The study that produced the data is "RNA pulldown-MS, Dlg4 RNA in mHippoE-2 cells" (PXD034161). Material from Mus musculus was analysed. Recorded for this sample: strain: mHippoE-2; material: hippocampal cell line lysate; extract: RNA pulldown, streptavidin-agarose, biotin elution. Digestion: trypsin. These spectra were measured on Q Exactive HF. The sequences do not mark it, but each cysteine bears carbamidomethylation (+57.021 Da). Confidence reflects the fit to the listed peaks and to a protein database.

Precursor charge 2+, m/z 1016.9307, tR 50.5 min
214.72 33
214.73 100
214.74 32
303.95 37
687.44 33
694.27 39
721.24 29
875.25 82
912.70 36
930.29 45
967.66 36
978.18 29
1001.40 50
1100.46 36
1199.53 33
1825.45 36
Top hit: TDM[Oxidation]DNQIVVSDYAQM[Oxidation]DR
Confidence: 90%
Also possible: -
PTMs: oxidation on M3 and oxidation on M15
Elemental formula: C81H129N23O34S2
Monoisotopic mass: 2031.8514 Da
Fragment ions: 1001.40 (y8) | 1100.46 (y9) | 1199.53 (y10) | 721.24 (b6)